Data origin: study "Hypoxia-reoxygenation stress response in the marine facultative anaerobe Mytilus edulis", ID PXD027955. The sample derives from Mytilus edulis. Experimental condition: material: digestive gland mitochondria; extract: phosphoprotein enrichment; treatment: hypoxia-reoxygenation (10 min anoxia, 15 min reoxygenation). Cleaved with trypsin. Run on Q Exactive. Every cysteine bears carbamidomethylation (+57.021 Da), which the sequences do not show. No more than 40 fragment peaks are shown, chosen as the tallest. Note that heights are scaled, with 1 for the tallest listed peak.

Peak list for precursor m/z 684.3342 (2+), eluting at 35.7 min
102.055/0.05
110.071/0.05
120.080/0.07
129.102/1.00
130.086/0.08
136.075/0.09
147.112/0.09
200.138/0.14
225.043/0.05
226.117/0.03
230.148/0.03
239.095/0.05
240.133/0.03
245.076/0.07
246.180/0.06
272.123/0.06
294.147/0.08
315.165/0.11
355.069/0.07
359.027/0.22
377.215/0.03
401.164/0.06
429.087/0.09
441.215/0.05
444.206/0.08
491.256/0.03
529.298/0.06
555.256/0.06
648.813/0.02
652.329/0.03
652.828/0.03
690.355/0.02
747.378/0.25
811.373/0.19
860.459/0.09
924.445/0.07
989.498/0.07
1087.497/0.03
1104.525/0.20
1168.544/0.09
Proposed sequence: AKDEIGAQNFM[Oxidation]K
P(correct): 99%
Molecular formula: C58H94N16O20S
Monoisotopic mass: 1366.6551 Da
Matched intensity: 70%
From protein: Spectrin beta chain (MEDL_33066, A0A8S3SNE2)
Protein positions: 1539-1550
Organism: Mytilus edulis
Measured neutral mass: 1366.654 Da
Order taken from the database: G6-Q8
Marked peaks: immonium E 102.06, immonium F 120.08, y1-18 129.10, y1-17 130.09, y1 147.11, b2 200.14, y2-64 230.15, y2 294.15, b3 315.17, y3-64 377.22, y3 441.22, b4 444.21, y4-64 491.26, y4 555.26, y11(2+) 648.81, precursor-64(2+) 652.33, precursor-64(2+) M+1 652.83, y6-64 690.36, y7-64 747.38, y7 811.37, y8-64 860.46, y9-64 989.50, y10-64 1104.53